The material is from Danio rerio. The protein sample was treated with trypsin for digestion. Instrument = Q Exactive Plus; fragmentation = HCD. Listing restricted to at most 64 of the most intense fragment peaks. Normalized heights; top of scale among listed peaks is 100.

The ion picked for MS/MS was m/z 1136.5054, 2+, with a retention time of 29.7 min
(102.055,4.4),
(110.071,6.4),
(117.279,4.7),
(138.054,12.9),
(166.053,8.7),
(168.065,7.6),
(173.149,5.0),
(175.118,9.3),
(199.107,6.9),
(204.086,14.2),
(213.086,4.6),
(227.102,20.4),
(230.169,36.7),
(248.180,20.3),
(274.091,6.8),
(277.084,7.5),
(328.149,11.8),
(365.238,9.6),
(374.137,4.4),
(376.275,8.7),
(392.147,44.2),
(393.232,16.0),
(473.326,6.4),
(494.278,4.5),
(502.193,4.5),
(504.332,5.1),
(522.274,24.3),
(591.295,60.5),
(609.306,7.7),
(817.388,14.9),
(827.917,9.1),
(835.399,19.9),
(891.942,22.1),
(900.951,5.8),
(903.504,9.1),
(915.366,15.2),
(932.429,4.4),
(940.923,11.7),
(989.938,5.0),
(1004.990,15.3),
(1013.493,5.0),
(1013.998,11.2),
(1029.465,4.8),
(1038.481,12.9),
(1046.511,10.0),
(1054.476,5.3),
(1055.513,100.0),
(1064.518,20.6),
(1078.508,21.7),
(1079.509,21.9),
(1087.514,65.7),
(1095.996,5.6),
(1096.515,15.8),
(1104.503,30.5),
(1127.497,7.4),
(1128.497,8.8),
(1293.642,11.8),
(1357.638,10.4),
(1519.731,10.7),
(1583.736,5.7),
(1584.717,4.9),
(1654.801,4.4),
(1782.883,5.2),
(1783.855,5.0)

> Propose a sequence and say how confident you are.
[+229.1629]-YES[+79.9663]PEPRPSLSAEQPEM[+15.9949] (confident, 98%)

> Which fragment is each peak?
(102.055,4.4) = imm(E),
(110.071,6.4) = unassigned,
(117.279,4.7) = unassigned,
(138.054,12.9) = unassigned,
(166.053,8.7) = y(1),
(168.065,7.6) = unassigned,
(173.149,5.0) = unassigned,
(175.118,9.3) = unassigned,
(199.107,6.9) = PE-CO internal,
(204.086,14.2) = unassigned,
(213.086,4.6) = unassigned,
(227.102,20.4) = PE internal,
(230.169,36.7) = cleaved tag,
(248.180,20.3) = unassigned,
(274.091,6.8) = unassigned,
(277.084,7.5) = y(2)-H2O,
(328.149,11.8) = y(3)-CH4SO,
(365.238,9.6) = a(1),
(374.137,4.4) = y(3)-H2O,
(376.275,8.7) = unassigned,
(392.147,44.2) = y(3),
(393.232,16.0) = b(1),
(473.326,6.4) = unassigned,
(494.278,4.5) = a(2),
(502.193,4.5) = y(4)-H2O,
(504.332,5.1) = unassigned,
(522.274,24.3) = b(2),
(591.295,60.5) = b(3)-H3PO4,
(609.306,7.7) = unassigned,
(817.388,14.9) = b(5)-H3PO4,
(827.917,9.1) = b(13)-H3PO4^2+,
(835.399,19.9) = unassigned,
(891.942,22.1) = b(14)-H3PO4^2+,
(900.951,5.8) = unassigned,
(903.504,9.1) = unassigned,
(915.366,15.2) = b(5),
(932.429,4.4) = unassigned,
(940.923,11.7) = b(14)^2+,
(989.938,5.0) = unassigned,
(1004.990,15.3) = b(16)-H3PO4^2+,
(1013.493,5.0) = unassigned,
(1013.998,11.2) = unassigned,
(1029.465,4.8) = unassigned,
(1038.481,12.9) = unassigned,
(1046.511,10.0) = unassigned,
(1054.476,5.3) = unassigned,
(1055.513,100.0) = unassigned,
(1064.518,20.6) = unassigned,
(1078.508,21.7) = unassigned,
(1079.509,21.9) = unassigned,
(1087.514,65.7) = prec-H3PO4^2+,
(1095.996,5.6) = unassigned,
(1096.515,15.8) = unassigned,
(1104.503,30.5) = prec-CH4SO^2+,
(1127.497,7.4) = prec-H2O^2+,
(1128.497,8.8) = unassigned,
(1293.642,11.8) = y(12)-CH4SO,
(1357.638,10.4) = y(12),
(1519.731,10.7) = y(14)-CH4SO,
(1583.736,5.7) = y(14),
(1584.717,4.9) = unassigned,
(1654.801,4.4) = unassigned,
(1782.883,5.2) = b(14)-H3PO4,
(1783.855,5.0) = unassigned